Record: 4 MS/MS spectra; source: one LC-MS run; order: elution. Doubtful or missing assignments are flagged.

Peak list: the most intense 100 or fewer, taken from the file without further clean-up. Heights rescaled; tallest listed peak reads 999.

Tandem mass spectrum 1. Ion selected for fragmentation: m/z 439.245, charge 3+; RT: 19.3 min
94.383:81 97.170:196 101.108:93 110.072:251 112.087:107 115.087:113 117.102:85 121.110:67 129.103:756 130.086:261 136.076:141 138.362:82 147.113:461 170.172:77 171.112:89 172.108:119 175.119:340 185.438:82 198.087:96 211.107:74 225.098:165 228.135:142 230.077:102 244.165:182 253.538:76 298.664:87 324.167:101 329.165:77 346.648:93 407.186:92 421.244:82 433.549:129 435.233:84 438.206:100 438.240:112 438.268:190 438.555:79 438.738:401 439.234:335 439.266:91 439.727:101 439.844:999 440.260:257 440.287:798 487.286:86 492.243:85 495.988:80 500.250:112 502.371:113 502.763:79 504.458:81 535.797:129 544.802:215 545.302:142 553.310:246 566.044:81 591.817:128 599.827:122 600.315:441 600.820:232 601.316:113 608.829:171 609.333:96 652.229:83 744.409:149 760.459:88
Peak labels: imm. K (101.108); y1-H2O+ (129.103); y1-NH3+ (130.086); y1+ (147.113); b2-NH3+ (211.107); b2+ (228.135); y8++ (487.286); y4+ (502.371); y9-H2O++ (535.797); y9++ (544.802); y9++ isotope (545.302); y10-H2O++ (599.827); y10-NH3++ (600.315); y10-NH3++ isotope (600.820); y10-NH3++ 2nd isotope (601.316); y10++ (608.829); y10++ isotope (609.333); y6+ (760.459)
Candidates:
- VQDNVEEVKKK, 95%

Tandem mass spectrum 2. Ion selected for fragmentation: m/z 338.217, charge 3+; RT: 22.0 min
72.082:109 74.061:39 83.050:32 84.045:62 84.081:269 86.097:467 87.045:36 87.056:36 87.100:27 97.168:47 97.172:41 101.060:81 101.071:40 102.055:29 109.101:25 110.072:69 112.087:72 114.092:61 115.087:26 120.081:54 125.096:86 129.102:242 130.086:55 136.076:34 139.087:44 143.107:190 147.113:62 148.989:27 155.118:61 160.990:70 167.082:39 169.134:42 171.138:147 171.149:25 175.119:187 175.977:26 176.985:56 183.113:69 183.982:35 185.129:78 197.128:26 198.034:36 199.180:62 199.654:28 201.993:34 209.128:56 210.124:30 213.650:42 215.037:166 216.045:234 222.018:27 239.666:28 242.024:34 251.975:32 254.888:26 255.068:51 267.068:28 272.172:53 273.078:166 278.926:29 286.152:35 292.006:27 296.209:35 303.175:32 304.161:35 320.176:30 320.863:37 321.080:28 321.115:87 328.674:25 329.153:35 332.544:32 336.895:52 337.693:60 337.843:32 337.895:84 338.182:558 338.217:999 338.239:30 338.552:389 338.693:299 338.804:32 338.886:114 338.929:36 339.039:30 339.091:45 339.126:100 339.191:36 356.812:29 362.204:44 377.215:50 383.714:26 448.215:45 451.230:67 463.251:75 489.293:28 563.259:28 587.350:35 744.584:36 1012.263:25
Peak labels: none
Candidates: no reliable match

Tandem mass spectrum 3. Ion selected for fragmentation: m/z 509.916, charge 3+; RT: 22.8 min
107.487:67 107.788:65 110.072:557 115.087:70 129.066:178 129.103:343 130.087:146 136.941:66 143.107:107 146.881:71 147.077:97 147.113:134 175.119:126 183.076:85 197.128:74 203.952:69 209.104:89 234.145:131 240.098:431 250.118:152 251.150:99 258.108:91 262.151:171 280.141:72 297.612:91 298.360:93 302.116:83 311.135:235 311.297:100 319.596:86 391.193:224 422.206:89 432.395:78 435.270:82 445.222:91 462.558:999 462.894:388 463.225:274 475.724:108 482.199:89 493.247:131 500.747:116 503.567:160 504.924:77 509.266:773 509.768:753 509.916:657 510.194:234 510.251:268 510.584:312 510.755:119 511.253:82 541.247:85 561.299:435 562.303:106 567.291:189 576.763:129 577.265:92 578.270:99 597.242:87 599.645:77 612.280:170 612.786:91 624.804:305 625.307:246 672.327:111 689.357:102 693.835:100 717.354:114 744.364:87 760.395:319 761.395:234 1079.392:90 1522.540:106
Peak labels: imm. H (110.072); a2+ (115.087); y1-H2O+ (129.103); y1-NH3+ (130.087); y1+ (147.113); y2+ (234.145); DAA internal (258.108); b3+ (280.141); y13+++ (462.558); y13+++ isotope (462.894); y13+++ 2nd isotope (463.225); b9++ (475.724); precursor+++ (509.916); precursor+++ isotope (510.251); precursor+++ 2nd isotope (510.584); b10++ (541.247); y11++ (567.291); b11++ (576.763); b11++ isotope (577.265); b12++ (612.280); b12++ isotope (612.786); y12++ (624.804); y12++ isotope (625.307)
Candidates:
- AAHDAAREQMAAASK, 99%

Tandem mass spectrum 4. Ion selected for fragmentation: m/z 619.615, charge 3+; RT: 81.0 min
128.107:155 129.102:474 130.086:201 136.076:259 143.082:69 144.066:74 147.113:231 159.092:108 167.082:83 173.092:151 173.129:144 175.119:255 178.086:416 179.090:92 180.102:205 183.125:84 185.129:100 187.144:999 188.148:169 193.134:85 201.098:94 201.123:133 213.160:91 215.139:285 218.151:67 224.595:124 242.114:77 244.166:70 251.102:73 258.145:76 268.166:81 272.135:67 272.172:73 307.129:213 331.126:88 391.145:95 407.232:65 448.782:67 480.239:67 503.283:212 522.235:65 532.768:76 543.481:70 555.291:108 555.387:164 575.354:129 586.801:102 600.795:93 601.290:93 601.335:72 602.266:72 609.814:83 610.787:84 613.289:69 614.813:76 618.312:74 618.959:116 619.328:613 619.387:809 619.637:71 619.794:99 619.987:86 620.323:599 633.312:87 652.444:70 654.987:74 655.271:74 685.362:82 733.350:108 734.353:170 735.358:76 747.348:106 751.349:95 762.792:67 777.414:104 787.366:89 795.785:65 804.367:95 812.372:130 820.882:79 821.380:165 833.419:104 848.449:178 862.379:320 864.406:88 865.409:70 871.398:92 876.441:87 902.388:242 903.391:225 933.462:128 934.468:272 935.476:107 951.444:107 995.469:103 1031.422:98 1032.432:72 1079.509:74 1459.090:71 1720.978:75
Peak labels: none
Candidates: no confident match

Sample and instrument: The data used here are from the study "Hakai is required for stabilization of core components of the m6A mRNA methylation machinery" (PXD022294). Derived from Drosophila melanogaster. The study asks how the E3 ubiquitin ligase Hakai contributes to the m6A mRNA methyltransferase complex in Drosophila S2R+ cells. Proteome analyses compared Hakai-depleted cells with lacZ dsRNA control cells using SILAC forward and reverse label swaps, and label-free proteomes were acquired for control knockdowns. Experimental condition: strain: S2R+; material: cells; genotype: control knockdown (lacZ dsRNA). Digestion of the proteins employed trypsin. The spectra come from Q Exactive Plus, and fragmentation was by HCD.